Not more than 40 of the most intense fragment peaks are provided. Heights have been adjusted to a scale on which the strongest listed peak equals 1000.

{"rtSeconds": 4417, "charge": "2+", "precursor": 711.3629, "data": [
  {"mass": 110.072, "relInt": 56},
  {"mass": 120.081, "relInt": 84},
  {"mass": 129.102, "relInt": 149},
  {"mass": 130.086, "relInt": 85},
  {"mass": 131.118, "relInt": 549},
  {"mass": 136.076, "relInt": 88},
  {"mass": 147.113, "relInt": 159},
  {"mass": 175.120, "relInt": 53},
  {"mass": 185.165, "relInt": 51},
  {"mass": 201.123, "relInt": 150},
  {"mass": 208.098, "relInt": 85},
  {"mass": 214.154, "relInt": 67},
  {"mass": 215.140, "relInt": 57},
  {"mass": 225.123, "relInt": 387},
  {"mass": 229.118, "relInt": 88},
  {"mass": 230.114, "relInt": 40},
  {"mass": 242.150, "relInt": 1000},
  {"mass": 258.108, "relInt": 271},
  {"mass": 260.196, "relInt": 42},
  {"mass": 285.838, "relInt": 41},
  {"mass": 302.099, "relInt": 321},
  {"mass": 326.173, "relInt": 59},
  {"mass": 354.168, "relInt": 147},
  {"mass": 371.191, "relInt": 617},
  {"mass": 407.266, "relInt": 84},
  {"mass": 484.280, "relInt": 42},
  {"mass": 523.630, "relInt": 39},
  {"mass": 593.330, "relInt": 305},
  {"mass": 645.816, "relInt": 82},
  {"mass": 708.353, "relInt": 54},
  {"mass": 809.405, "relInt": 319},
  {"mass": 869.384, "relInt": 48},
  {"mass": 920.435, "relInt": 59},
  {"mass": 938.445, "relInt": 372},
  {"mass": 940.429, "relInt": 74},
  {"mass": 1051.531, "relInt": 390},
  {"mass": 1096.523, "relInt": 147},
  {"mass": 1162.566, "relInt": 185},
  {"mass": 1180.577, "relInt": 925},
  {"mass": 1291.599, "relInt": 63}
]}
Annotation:
147.113  y1
260.196  y2
407.266  y3
593.330  y5
708.353  y6
809.405  y7
938.445  y8
1051.531  y9
1180.577  y10
242.150  b2
371.191  b3
484.280  b4
129.102  y1-H2O
130.086  y1-NH3
920.435  y8-H2O
1162.566  y10-H2O
1291.599  y11-NH3
645.816  y11-H2O++
225.123  b2-NH3
354.168  b3-NH3
869.384  b8-NH3
214.154  a2
230.114  internal QE-CO
258.108  internal QE
302.099  internal DGE
120.081  immonium F
Peptide: LQELETDGEFLK
Probability correct: 0.99
Mods: none
Chemical formula: C63H100N14O23
Theoretical neutral mass: 1420.7086 Da
Precursor error: +1.9 ppm
Intensity explained: 80%
Backbone bonds with an ion: 9 of 11
Precursor neutral mass: 1420.711 Da
Stretches of unproven order: L1-Q2, G8-E9

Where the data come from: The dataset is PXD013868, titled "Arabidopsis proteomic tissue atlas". This sample is of Arabidopsis thaliana origin. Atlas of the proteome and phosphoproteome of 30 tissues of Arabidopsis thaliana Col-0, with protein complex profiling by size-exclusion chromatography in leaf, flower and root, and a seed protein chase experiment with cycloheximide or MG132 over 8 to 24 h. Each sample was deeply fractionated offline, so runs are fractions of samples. For digestion, trypsin was used. Mass spectrometer: Q Exactive HF. Fragmentation method: HCD.